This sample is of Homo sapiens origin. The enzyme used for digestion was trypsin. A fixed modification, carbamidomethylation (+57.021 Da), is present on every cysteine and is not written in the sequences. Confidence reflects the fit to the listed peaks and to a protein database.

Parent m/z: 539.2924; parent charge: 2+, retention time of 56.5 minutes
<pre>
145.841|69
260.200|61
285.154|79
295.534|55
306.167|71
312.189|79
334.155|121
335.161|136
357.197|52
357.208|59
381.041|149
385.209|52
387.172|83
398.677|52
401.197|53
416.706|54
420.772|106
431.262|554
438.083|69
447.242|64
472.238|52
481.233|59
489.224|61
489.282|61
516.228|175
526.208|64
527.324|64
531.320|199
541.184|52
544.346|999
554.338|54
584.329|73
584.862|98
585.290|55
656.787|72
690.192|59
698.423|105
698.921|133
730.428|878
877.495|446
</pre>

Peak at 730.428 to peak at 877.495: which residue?
Observed difference: 147.067. Matching residue: phenylalanine (F). Residue mass: 147.068.

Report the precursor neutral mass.
Result 1076.570 Da; calc: (m/z − 1.00728) × 2.

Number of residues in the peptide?
9 residues.

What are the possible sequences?
#1 EAFWLGNLK	99%

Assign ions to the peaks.
m/z 260.200: y2
m/z 431.262: y4
m/z 544.346: y5
m/z 730.428: y6
m/z 877.495: y7
m/z 527.324: y5-17
m/z 516.228: b4-18
m/z 285.154: internal LGN
m/z 334.155: internal FW
m/z 447.242: internal FWL

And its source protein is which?
Fanconi anemia group D2 protein (FANCD2, Q9BXW9), residues 1382 to 1390.

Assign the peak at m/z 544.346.
What appears at m/z 544.346 is y5, namely the last 5 residues (LGNLK), charge 1+.

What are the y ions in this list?
y2, y4, y5, y6 and y7.

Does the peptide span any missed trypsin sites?
Missed cleavages: none.